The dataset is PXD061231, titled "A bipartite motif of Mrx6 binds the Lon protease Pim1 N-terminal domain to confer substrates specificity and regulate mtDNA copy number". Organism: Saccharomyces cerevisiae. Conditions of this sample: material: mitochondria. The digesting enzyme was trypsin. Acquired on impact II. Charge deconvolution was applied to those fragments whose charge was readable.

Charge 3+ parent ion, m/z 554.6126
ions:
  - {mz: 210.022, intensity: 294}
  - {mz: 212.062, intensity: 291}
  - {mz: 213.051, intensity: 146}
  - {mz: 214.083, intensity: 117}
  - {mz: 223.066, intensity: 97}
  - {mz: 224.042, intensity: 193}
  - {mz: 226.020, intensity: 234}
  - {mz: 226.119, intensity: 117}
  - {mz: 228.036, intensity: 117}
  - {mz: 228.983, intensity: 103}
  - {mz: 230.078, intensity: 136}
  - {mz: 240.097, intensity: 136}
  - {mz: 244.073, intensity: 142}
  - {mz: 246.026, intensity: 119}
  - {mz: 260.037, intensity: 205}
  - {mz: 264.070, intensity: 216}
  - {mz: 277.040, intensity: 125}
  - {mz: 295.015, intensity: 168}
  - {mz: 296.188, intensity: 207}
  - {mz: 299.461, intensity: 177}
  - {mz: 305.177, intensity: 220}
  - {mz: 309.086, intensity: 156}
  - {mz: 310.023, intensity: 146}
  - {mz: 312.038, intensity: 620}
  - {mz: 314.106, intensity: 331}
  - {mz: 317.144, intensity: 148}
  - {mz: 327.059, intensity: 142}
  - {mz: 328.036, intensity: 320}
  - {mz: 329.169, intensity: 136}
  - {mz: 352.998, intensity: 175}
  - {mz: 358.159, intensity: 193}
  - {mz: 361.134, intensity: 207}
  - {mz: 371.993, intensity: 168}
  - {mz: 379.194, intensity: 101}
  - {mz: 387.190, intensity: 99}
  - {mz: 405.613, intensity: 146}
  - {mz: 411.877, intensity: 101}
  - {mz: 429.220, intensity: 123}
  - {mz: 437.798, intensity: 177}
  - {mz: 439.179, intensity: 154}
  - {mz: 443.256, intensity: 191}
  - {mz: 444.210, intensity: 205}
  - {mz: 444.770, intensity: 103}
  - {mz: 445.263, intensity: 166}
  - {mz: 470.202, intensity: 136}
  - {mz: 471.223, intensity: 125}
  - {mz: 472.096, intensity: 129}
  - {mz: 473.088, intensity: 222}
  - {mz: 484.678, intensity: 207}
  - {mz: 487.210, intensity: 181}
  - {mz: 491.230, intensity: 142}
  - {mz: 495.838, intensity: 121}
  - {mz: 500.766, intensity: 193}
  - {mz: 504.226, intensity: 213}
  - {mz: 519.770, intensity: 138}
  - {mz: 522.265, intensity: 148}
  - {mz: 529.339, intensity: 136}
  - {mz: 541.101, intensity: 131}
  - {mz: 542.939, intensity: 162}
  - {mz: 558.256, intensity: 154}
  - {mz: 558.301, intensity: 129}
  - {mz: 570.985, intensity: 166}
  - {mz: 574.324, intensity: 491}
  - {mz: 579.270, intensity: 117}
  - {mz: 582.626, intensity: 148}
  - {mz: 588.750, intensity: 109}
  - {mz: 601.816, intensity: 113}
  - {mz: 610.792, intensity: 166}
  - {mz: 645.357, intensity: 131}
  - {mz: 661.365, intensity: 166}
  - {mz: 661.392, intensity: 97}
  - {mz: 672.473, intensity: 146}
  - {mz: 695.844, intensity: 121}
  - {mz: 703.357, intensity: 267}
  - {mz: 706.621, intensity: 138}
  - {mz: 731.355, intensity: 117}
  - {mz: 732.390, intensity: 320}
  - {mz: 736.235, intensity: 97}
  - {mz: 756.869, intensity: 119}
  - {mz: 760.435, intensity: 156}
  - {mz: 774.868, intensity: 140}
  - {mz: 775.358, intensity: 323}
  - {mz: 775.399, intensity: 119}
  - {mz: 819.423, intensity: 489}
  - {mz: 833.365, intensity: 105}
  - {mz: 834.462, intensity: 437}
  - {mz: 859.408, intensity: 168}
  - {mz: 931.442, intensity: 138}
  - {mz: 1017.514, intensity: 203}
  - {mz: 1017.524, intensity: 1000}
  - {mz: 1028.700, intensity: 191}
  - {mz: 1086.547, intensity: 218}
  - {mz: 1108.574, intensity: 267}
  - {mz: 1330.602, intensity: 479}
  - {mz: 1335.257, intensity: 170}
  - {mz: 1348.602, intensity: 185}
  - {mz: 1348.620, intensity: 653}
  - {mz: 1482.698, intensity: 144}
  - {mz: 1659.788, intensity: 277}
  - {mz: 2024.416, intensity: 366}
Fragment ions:
internal-IED: 358.159
internal-SSAD: 361.134
b4: 443.256
internal-PTSSA: 444.210
y5: 574.324
y6: 645.357
y14^2: 731.355
y7: 732.390
y15^2: 774.868
y8: 819.423
y10: 1017.524
y11-18: 1086.547
y13-18: 1330.602
y13: 1348.620
ID: LSIEDSPTSSADSKPK
P(correct): 99%
Not ruled out: none found
PTMs: none | Molecular formula: C69H116N18O29 | Calculated mass: 1660.8156 Da | Bond coverage: 9 of 15 | Source protein: Lon protease homolog, mitochondrial (PIM1, P36775) | Organism: Saccharomyces cerevisiae